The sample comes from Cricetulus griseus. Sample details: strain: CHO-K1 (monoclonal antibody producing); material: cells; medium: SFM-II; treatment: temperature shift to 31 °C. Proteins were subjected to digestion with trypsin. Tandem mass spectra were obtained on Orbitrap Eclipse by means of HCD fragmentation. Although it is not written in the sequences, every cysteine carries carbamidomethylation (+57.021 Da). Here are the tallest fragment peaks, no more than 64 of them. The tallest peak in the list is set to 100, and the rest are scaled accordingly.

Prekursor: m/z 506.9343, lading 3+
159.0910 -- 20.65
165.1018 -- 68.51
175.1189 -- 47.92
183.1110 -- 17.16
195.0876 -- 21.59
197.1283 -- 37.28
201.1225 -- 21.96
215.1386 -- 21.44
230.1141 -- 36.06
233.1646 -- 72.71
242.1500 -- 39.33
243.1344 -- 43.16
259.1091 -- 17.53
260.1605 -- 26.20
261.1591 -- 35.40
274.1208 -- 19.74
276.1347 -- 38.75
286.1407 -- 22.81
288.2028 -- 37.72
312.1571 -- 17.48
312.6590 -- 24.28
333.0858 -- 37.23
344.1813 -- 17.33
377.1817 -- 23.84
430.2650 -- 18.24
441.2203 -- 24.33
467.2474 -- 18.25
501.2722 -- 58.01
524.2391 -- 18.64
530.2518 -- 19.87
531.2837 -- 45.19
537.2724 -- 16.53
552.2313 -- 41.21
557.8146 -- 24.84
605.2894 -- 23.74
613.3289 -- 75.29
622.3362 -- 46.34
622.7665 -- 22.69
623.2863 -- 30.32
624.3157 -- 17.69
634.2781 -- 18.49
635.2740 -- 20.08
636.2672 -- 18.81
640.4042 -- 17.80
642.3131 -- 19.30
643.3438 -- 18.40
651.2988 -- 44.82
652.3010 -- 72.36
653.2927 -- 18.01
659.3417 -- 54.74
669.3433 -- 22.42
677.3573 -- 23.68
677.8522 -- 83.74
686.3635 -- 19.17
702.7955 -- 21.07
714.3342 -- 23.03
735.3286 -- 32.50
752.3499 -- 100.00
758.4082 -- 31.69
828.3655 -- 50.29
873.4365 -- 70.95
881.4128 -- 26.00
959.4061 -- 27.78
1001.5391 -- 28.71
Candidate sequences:
1) FQELKDVQNELR | firm
Chemical formula: C66H107N19O22 | Mass error: -1.8 ppm | Intensity explained: 35% | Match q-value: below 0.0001 | Precursor neutral mass: 1517.781 Da | Residues whose order the peaks leave open: N9-E10
Peak identities: [(175.1189, "y1"), (288.2028, "y2"), (531.2837, "y4"), (659.3417, "y5"), (758.4082, "y6"), (873.4365, "y7"), (1001.5391, "y8"), (501.2722, "y8²⁺"), (557.8146, "y9²⁺"), (622.3362, "y10²⁺"), (686.3635, "y11²⁺"), (276.1347, "b2"), (642.3131, "y5-NH3"), (613.3289, "y10-H2O²⁺"), (677.3573, "y11-H2O²⁺"), (677.8522, "y11-NH3²⁺"), (259.1091, "b2-NH3"), (377.1817, "a3")]